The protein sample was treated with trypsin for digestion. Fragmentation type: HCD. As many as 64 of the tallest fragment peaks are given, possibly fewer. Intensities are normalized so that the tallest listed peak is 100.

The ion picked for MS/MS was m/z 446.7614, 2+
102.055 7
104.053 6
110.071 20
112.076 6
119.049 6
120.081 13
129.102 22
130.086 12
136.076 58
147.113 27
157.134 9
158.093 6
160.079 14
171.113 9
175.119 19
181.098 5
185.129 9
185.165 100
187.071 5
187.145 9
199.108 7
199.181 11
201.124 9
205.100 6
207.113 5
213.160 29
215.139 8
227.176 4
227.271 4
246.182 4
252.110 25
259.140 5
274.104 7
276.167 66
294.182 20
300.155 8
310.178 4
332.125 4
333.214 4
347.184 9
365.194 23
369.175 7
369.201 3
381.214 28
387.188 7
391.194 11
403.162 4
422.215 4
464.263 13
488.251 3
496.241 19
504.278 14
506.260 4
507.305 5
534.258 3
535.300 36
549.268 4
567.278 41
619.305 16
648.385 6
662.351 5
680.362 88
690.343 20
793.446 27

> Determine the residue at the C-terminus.
It is lysine (K).

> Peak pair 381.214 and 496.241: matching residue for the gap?
The gap amounts to 115.027; the matching residue is aspartate (D) at residue mass 115.027.

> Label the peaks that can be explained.
147.11	y1 +K
294.18	y2 +F
381.21	y3 +S
496.24	y4 +D
567.28	y5 +A
680.36	y6 +L
793.45	y7 +L
213.16	b2 +VL
129.10	y1-H2O
130.09	y1-NH3
549.27	y5-H2O
662.35	y6-H2O
185.17	a2
157.13	LA-CO internal
185.13	LA internal
187.07	AD internal
199.18	LL-CO internal
227.18	LL internal
274.10	ADS internal
300.16	LAD internal
387.19	LADS internal
120.08	imm. F

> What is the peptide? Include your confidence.
VLLADSFK
Est. probability: 99%

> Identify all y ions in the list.
y1, y2, y3, y4, y5, y6 and y7.

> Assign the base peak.
The identity of the m/z 185.165 peak is a2: the first 2 residues (VL), charge 1+, minus CO.